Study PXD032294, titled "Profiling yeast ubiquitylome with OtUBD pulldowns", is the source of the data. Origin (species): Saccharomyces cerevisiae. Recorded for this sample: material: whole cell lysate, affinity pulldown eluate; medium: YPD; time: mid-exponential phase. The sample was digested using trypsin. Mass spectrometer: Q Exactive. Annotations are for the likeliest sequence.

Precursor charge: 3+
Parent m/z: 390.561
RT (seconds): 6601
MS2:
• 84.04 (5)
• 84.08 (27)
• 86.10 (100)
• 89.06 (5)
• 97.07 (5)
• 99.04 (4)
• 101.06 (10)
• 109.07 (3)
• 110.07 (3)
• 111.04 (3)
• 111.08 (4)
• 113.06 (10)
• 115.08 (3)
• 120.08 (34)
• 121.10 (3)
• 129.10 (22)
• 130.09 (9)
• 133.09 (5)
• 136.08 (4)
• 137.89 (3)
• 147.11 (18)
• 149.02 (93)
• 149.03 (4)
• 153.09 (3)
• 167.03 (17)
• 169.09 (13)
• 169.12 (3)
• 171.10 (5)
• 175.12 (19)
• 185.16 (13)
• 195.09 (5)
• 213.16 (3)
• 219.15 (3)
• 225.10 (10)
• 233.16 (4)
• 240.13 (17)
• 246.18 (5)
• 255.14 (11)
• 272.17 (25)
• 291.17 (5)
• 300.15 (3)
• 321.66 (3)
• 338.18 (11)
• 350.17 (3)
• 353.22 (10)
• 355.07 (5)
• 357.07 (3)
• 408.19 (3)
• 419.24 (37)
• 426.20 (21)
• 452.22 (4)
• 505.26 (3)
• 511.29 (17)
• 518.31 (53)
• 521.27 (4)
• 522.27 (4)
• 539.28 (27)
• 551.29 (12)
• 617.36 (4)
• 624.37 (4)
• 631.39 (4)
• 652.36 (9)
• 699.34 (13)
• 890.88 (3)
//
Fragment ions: 175.12: y1, 272.17: y2, 419.24: y3, 518.31: y4, 631.39: y5, 240.13: b2, 426.20: b4, 539.28: b5, 652.36: b6, 255.14: y2-NH3, 408.19: b4-H2O, 521.27: b5-H2O, 84.04: a1, 511.29: a5, 624.37: a6, 185.16: int(LV-CO), 213.16: int(LV), 300.15: int(GEI), 84.08: imm(K-NH3), 86.10: imm(L/I), 120.08: imm(F)
Likeliest peptide: (-17.03)-QKGEILVFPR (99%)
Chemical formula: C55H88N14O14; Monoisotopic mass: 1168.6604 Da; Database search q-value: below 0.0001; Species: Saccharomyces cerevisiae; Measured neutral mass: 1168.661 Da